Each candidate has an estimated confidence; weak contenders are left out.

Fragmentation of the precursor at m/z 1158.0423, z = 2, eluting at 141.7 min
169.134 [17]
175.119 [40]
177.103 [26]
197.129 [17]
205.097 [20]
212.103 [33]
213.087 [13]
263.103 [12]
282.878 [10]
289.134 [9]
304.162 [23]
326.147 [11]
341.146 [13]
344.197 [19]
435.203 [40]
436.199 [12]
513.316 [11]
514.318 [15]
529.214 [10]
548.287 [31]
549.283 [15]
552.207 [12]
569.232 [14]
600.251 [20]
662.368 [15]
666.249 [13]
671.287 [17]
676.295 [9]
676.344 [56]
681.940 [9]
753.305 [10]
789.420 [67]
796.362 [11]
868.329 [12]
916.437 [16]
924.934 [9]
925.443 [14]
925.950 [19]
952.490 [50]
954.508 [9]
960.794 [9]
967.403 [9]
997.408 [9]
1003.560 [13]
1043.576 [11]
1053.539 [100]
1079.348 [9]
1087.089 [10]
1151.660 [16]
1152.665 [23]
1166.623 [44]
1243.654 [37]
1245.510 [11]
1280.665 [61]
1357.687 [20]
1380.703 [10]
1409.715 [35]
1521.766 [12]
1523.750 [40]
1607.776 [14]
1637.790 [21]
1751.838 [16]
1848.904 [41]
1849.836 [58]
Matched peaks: y1 +R at 175.119; y2 +E at 304.162; y3 +M at 435.203; y4 +L at 548.287; y5 +Q at 676.344; y6 +L at 789.420; y7 +Y at 952.490; y8 +T at 1053.539; y9 +L at 1166.623; y10 +N at 1280.665; y11 +E at 1409.715; y12 +N at 1523.750; y13 +N at 1637.790; y14 +N at 1751.838; y15 +P at 1848.904; b2 +GF at 205.097; y15-NH3++ at 916.437; b11-NH3 at 1245.510; a2 at 177.103; PN internal at 212.103; DP internal at 213.087; FD internal at 263.103; PNN internal at 326.147; PNNNE internal at 569.232
Candidate peptides: {"GFFDPNNNENLTYLQLMER": 0.99}
Mods: none
Calculated monoisotopic mass: 2314.0688 Da
Matched intensity: 58%
Backbone bonds with an ion: 16 of 18
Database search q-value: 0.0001
Organism: Sparus aurata
Order not fixed by the main ion series: G1-F2, F3-D4

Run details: Derived from Sparus aurata. The sample: material: skin mucus; treatment: hypoxia. Proteins were digested with trypsin. Data acquired on Q Exactive.